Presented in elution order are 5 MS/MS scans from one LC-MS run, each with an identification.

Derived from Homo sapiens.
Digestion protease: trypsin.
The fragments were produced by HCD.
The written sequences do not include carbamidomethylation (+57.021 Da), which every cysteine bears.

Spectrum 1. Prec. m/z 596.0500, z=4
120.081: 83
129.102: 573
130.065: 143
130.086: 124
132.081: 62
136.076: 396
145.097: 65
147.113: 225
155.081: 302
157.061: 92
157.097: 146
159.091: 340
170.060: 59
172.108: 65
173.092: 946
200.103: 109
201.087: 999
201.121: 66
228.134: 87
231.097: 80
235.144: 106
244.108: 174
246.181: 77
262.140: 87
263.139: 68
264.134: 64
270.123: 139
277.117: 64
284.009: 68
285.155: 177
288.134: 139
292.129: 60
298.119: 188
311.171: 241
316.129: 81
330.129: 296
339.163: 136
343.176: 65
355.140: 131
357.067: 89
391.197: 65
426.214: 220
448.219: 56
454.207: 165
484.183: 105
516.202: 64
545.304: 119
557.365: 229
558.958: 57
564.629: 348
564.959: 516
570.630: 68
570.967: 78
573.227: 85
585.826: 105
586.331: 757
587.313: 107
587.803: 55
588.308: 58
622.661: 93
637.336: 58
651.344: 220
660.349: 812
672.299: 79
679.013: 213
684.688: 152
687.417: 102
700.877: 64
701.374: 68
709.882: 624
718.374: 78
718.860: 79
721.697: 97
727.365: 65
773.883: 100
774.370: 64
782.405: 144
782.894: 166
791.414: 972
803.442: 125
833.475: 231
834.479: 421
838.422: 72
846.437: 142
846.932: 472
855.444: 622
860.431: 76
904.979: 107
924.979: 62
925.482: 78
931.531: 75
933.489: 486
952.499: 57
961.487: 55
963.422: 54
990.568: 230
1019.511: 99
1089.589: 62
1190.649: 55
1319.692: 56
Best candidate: AEEWGVQYVETSAKTRANVDK, 0.99
Modified residues: none | Calculated monoisotopic mass: 2380.1659 Da | Explained intensity: 63% | Source protein: Ras-related protein Ral-B (RALB, P11234)
Fragment ions: y1-18 (129.10) | y1-17 (130.09) | imm Y (136.08) | y1 (147.11) | GV internal (157.10) | imm W (159.09) | a2 (173.09) | b2 (201.09) | VQ internal (228.13) | ET internal (231.10) | YV-28 internal (235.14) | WG internal (244.11) | y2 (262.14) | YV internal (263.14) | QY-28 internal (264.13) | GVQ internal (285.16) | EW-28 internal (288.13) | QY internal (292.13) | EW-18 internal (298.12) | EW internal (316.13) | b3 (330.13) | WGV internal (343.18) | VQY internal (391.20) | GVQY internal (448.22) | y10^2 (545.30) | y15^3 (570.63) | y15^3 13C (570.97) | b5 (573.23) | y11-17^2 (587.31) | y17^3 (622.66) | y12-18^2 (651.34) | y12^2 (660.35) | b6 (672.30) | y18^3 (684.69) | y13-18^2 (700.88) | y13-17^2 (701.37) | y13^2 (709.88) | y14-18^2 (782.41) | y14-17^2 (782.89) | y14^2 (791.41) | y7 (803.44) | y15-18^2 (846.44) | y15-17^2 (846.93) | y15^2 (855.44) | y16^2 (904.98) | y17-17^2 (924.98) | y17-17^2 13C (925.48) | y8 (931.53) | y17^2 (933.49) | b8 (963.42) | y11 (1190.65) | y12 (1319.69)

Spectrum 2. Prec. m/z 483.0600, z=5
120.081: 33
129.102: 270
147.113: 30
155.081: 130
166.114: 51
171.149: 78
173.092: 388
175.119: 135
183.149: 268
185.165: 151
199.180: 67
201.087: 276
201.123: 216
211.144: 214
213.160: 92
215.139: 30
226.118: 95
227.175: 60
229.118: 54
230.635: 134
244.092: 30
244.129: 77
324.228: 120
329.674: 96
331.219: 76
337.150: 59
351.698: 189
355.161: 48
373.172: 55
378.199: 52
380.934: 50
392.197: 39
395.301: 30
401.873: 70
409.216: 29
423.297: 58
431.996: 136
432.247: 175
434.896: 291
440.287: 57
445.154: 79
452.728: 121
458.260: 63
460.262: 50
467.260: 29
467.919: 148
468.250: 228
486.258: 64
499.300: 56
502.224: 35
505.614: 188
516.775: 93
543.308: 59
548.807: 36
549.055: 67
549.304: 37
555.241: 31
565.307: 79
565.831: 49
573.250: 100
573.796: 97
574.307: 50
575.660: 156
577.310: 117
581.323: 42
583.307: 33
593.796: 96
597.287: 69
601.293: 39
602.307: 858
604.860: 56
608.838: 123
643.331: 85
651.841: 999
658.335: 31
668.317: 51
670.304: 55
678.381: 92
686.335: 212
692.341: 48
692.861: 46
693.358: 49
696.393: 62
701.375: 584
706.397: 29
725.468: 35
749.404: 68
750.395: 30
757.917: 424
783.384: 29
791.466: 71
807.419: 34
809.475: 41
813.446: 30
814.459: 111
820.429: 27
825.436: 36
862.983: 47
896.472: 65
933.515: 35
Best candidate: AEEDKIPLLVVGNKSDLEERR picked at isotope +1, 0.90
Modified residues: none | Calculated monoisotopic mass: 2409.2864 Da | Explained intensity: 73% | Source protein: Ras-related protein Ral-B (RALB, P11234)
Fragment ions: y2^2 (166.11) | a2 (173.09) | y1 (175.12) | IP-28 internal (183.15) | LV-28 internal (185.17) | LL-28 internal (199.18) | b2 (201.09) | DL-28 internal (201.12) | IP internal (211.14) | LV internal (213.16) | LL internal (227.18) | DL internal (229.12) | y3^2 (230.64) | DK internal (244.13) | IPL internal (324.23) | y2 (331.22) | y5^2 (351.70) | EDK-18 internal (355.16) | EDK internal (373.17) | b7^2 (392.20) | y10^3 (401.87) | y6^2 (409.22) | PLLV internal (423.30) | y11^3 (434.90) | b4 (445.15) | y7^2 (452.73) | y3 (460.26) | y12^3 (467.92) | y12^3 13C (468.25) | EDKI internal (486.26) | y13^3 (505.61) | y8^2 (516.78) | y14^3 (543.31) | b5-18 (555.24) | b5 (573.25) | y9^2 (573.80) | y15^3 (575.66) | y10-17^2 (593.80) | y10^2 (602.31) | y11-17^2 (643.33) | y11^2 (651.84) | b6 (686.34) | y12-17^2 (692.86) | y12-17^2 13C (693.36) | y12^2 (701.38) | y13-17^2 (749.40) | y13^2 (757.92) | b7 (783.38) | y14^2 (814.46) | y15^2 (862.98) | b8 (896.47)

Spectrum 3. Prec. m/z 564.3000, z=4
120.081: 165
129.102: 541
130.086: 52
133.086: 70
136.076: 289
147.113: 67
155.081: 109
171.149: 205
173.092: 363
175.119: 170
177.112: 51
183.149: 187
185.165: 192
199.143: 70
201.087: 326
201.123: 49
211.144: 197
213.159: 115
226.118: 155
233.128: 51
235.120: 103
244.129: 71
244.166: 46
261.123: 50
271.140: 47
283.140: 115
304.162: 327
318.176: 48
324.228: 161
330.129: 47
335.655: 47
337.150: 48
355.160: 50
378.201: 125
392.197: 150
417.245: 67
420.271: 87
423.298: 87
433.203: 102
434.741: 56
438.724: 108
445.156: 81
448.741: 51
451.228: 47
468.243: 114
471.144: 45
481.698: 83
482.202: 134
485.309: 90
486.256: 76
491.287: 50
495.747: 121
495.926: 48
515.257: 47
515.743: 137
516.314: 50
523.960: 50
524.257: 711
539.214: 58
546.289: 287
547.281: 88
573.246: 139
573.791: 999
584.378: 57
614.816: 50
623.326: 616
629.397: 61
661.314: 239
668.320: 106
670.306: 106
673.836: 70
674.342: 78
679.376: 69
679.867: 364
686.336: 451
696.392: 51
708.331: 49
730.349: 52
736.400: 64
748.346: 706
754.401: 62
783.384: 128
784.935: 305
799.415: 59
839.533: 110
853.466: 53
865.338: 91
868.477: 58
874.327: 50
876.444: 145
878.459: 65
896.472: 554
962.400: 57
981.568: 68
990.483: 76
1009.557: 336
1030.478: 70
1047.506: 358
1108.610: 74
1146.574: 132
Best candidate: AEEDKIPLLVVGNKSDLEER, 0.90
Modified residues: none | Calculated monoisotopic mass: 2253.1852 Da | Explained intensity: 69% | Source protein: Ras-related protein Ral-B (RALB, P11234)
Fragment ions: VV-28 internal (171.15) | a2 (173.09) | y1 (175.12) | IP-28 internal (183.15) | LV-28 internal (185.17) | VV internal (199.14) | b2 (201.09) | IP internal (211.14) | LV internal (213.16) | DK internal (244.13) | VGN internal (271.14) | y2 (304.16) | IPL internal (324.23) | b3 (330.13) | b7^2 (392.20) | PLLV internal (423.30) | y3 (433.20) | y7^2 (438.72) | b4 (445.16) | b8^2 (448.74) | EDKI internal (486.26) | y8^2 (495.75) | y9-17^2 (515.74) | y9^2 (524.26) | y4 (546.29) | b5 (573.25) | y10^2 (573.79) | y11-17^2 (614.82) | y11^2 (623.33) | y5 (661.31) | b6-18 (668.32) | y12^2 (679.87) | b6 (686.34) | y6 (748.35) | b7 (783.38) | y14^2 (784.94) | a8 (868.48) | y7 (876.44) | b8-18 (878.46) | b8 (896.47) | a9 (981.57) | y8 (990.48) | b9 (1009.56) | y9-17 (1030.48) | y9 (1047.51) | y10 (1146.57)

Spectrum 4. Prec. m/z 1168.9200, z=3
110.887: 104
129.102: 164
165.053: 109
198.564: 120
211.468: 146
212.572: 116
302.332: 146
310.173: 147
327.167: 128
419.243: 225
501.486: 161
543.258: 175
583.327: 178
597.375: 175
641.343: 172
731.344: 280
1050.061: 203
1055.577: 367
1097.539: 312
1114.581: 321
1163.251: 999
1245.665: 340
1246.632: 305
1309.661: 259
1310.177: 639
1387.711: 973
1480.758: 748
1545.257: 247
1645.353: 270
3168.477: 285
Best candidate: SKAEEWGVQYVETSAKTRANVDKVFFDLMR, 0.90
Modified residues: none | Calculated monoisotopic mass: 3503.7507 Da | Explained intensity: 56% | Source protein: Ras-related protein Ral-B (RALB, P11234)
Fragment ions: y3 (419.24) | b6 (731.34) | y18^2 (1050.06) | y8 (1055.58) | y19^2 (1114.58) | parent-17^3 (1163.25) | y21^2 (1245.67) | y22^2 (1309.66) | y24^2 (1387.71) | y25^2 (1480.76) | y26^2 (1545.26)

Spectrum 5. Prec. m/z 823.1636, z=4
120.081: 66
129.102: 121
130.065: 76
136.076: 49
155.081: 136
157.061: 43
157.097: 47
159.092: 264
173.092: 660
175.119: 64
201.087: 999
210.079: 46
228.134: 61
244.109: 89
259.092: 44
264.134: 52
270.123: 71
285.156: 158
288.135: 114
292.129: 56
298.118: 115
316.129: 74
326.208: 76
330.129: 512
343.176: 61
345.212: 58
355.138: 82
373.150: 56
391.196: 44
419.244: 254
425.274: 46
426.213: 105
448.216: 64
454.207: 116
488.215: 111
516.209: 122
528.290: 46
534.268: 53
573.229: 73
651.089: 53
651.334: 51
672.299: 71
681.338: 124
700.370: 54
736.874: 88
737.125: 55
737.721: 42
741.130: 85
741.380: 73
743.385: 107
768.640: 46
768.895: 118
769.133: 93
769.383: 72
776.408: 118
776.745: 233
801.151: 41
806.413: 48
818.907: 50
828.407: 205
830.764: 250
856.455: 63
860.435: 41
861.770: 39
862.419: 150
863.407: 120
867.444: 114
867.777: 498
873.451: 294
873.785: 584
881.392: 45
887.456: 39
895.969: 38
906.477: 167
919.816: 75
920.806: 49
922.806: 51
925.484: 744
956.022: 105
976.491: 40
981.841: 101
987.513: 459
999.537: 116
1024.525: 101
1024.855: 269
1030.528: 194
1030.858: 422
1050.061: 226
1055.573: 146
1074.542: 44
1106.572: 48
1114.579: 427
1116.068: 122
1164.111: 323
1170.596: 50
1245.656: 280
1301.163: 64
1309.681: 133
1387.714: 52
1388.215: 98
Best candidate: AEEWGVQYVETSAKTRANVDKVFFDLMR, 0.99
Modified residues: none | Calculated monoisotopic mass: 3288.6237 Da | Explained intensity: 75% | Source protein: Ras-related protein Ral-B (RALB, P11234)
Fragment ions: imm F (120.08) | GV-28 internal (129.10) | imm Y (136.08) | GV internal (157.10) | imm W (159.09) | a2 (173.09) | y1 (175.12) | b2 (201.09) | VQ internal (228.13) | WG internal (244.11) | EE internal (259.09) | QY-28 internal (264.13) | GVQ internal (285.16) | EW-28 internal (288.14) | QY internal (292.13) | EW-18 internal (298.12) | EW internal (316.13) | b3 (330.13) | WGV internal (343.18) | EWG-18 internal (355.14) | EWG internal (373.15) | VQY internal (391.20) | y3 (419.24) | GVQY internal (448.22) | a4 (488.22) | b4 (516.21) | y8^2 (528.29) | y4 (534.27) | b5 (573.23) | b6 (672.30) | y5 (681.34) | y18^3 (700.37) | y19^3 (743.39) | y20^3 (776.41) | y20^3 13C (776.75) | parent-17^4 (818.91) | y6 (828.41) | y21^3 (830.76) | y14^2 (856.46) | y22^3 (873.45) | y22^3 13C (873.79) | y23^3 (906.48) | y24^3 (925.48) | y16^2 (956.02) | y25^3 (987.51) | y17^2 (999.54) | y26^3 (1030.53) | y26^3 13C (1030.86) | y18^2 (1050.06) | y8 (1055.57) | y19^2 (1114.58) | y20^2 (1164.11) | y9 (1170.60) | y21^2 (1245.66) | y22-17^2 (1301.16) | y22^2 (1309.68) | y24^2 (1387.71) | y24^2 13C (1388.22)